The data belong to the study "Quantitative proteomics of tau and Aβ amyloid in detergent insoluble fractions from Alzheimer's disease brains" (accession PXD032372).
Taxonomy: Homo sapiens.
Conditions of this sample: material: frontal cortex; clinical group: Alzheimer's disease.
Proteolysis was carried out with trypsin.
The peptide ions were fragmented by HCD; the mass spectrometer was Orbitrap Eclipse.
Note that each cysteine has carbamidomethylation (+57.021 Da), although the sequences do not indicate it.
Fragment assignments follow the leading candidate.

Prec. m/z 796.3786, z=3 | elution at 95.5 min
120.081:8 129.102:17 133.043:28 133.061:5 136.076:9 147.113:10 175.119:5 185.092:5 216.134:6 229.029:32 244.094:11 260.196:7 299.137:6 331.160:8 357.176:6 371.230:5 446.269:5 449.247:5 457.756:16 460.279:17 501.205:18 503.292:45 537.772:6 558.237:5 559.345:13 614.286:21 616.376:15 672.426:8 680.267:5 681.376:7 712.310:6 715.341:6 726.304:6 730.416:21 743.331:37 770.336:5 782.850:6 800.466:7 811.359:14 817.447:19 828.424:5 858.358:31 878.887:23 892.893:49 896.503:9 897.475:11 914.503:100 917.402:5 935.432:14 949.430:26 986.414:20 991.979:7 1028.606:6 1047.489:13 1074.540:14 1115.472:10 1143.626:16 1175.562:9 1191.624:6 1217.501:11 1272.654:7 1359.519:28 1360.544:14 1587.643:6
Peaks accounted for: 147.113 is y1, 260.196 is y2, 460.279 is y4, 559.345 is y5, 672.426 is y6, 1028.606 is y9, 1143.626 is y10, 1272.654 is y11, 501.205 is b5, 614.286 is b6, 743.331 is b7, 858.358 is b8, 986.414 is b9, 1115.472 is b10, 558.237 is b10²⁺, 1359.519 is b12, 680.267 is b12²⁺, 1587.643 is b14, 129.102 is y1-H2O, 371.230 is y3-H2O, 449.247 is y8-H2O²⁺, 299.137 is b6-NH3²⁺, 726.304 is b7-NH3, 715.341 is a7, 357.176 is int IDQ
ID: RGDGDLEDQEEDIDQIVAEIK, probability 0.99
Chemical formula: C98H159N27O42 | Precursor error: +0.2 ppm | Matched intensity: 34% | Bond coverage: 14 of 20 | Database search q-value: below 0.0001 | Protein match: Amyloid-beta A4 precursor protein-binding family A member 2 (APBA2, Q99767) | Location: 214-234 | Taxon: Homo sapiens | Precursor neutral mass: 2386.114 Da | Residues the ladder does not order: R1-D5, I13-D14, A18-E19
Probably co-isolated: SKDYEFM(ox)WNPHLGYILTCPSNLGTGLR [z=4] - 175.119 is y1, 216.134 is b2, 331.160 is b3, 446.269 is y4, 503.292 is y5, 616.376 is y6, 730.416 is y7, 770.336 is b6, 817.447 is y8, 914.503 is y9, 1074.540 is y10